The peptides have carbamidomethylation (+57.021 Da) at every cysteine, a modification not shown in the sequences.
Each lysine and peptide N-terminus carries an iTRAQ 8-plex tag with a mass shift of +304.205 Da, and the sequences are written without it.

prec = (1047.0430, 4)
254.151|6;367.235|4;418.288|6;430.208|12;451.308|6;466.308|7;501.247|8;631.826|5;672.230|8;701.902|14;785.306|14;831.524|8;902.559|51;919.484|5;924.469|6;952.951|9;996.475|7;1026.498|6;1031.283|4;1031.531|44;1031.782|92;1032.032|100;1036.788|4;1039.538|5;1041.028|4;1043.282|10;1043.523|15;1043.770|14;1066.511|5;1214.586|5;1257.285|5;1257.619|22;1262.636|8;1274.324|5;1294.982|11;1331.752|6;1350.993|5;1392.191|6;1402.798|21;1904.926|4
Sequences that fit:
* GLVSVAAPGFQAPGVLVYYSPSQTDNPVM[Oxidation]M[Oxidation]SSFK, 90%
Modified residues: oxidation on M29 and oxidation on M30 | Cleavages seen: 9 of 33 | Source protein: Alanine glyoxylate aminotransferase (PHATRDRAFT_49601, B7GB64) | Observed mass: 4184.143 Da | Order taken from the database: G1-A6, P8-Q11, P13-Y19, P21-N26, P27-V28, M30-K34
Peak labels:
254.151,internal-PGV
367.235,internal-PGVL
430.208,internal-PGFQ
501.247,internal-PGFQA
631.826,y8^2
831.524,b6
902.559,b7
919.484,y5
952.951,y14^2
996.475,y15^2
1066.511,y6
1262.636,y8
1331.752,b11
1392.191,y22^2
1402.798,b12
1904.926,y14

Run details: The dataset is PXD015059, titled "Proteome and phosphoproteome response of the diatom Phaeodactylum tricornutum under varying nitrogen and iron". Taxon: Phaeodactylum tricornutum. Sample details: material: cells. The proteins were cleaved with trypsin. The instrument was LTQ Orbitrap Velos.